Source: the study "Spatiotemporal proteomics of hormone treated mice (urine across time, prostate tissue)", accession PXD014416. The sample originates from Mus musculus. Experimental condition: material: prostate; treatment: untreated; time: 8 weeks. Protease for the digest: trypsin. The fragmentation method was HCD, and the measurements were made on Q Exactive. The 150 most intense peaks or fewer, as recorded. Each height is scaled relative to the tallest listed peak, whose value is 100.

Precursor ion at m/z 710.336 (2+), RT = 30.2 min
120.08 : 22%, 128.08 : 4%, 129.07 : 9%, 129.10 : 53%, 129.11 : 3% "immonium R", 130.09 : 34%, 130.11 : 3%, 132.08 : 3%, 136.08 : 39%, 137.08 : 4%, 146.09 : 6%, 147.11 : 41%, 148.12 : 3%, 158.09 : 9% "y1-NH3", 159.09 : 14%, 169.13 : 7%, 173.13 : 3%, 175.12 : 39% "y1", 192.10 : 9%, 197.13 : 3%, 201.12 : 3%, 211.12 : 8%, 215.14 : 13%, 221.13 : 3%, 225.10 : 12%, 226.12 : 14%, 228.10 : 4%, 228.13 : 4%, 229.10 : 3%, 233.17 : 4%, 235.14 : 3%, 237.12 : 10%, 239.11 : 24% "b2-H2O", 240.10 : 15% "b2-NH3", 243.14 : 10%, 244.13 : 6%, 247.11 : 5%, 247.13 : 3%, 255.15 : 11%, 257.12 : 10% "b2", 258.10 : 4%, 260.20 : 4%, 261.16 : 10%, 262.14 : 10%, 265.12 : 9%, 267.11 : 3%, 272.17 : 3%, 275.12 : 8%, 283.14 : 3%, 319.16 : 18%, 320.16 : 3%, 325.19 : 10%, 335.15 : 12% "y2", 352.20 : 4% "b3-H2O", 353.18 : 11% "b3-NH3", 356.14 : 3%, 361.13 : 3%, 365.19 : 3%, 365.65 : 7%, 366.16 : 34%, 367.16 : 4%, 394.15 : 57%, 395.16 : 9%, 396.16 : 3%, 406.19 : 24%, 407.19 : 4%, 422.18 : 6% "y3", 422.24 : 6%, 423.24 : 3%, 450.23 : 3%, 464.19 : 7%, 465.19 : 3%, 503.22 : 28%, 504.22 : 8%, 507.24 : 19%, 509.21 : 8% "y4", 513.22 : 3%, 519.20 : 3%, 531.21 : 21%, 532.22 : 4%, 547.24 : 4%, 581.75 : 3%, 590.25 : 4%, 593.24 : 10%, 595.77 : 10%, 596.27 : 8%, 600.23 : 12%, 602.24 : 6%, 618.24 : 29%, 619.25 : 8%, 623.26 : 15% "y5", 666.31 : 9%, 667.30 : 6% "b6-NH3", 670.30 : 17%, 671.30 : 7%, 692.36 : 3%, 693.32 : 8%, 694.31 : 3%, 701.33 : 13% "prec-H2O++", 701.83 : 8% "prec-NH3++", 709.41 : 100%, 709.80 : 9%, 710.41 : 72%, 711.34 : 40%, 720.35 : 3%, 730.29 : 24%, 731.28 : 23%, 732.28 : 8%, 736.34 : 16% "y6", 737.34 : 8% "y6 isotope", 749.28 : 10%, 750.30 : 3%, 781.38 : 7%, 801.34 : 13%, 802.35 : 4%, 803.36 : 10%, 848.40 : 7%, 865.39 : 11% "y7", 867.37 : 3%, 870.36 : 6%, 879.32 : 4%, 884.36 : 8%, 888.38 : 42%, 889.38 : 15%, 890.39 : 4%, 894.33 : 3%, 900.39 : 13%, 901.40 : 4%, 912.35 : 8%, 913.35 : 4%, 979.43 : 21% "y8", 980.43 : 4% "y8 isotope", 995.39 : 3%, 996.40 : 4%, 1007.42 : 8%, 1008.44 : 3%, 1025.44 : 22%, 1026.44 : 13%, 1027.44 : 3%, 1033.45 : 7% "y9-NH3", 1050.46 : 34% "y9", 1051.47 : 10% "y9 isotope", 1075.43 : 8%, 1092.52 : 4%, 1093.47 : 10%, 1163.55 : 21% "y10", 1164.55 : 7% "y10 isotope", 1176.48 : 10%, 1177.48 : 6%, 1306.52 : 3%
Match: QQIANELNSSC[+57.0215]R (0.99)
Theoretical neutral mass: 1418.6572 Da
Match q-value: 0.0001
Source protein: WASH complex subunit 5 (Washc5, Q8C2E7)
Protein positions: 959-970
Species: Mus musculus
Precursor neutral mass: 1418.657 Da